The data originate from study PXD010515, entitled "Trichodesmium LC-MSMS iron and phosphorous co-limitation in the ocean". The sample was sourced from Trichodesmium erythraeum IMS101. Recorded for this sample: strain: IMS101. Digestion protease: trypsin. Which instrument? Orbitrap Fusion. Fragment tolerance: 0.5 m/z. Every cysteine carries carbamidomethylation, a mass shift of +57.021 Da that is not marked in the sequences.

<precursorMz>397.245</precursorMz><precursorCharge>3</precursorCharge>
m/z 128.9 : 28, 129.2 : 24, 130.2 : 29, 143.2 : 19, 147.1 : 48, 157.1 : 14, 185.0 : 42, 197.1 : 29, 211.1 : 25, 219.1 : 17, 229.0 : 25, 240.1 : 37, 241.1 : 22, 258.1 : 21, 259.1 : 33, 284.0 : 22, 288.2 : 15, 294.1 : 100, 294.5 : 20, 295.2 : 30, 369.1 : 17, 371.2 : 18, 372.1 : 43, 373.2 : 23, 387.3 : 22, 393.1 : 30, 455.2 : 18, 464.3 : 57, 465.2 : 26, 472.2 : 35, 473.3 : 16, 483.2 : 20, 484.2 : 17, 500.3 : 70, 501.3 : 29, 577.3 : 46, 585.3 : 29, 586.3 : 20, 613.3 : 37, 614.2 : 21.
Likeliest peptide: KEEIILAVFK
Reliability: 99%
Modifications: none; Formula: C57H96N12O15; Monoisotopic mass: 1188.7118 Da; Backbone bonds with an ion: 8 of 9; Precursor neutral mass: 1188.713 Da; Residues the ladder does not order: K1-E2
Ion assignments:
  147.1 y1
  197.1 y3++
  240.1 b2-H2O
  258.1 b2
  294.1 y2
  369.1 b3-H2O
  387.3 b3
  393.1 y3
  464.3 y4
  483.2 b4-NH3
  500.3 b4
  501.3 b4 M+1
  577.3 y5
  613.3 b5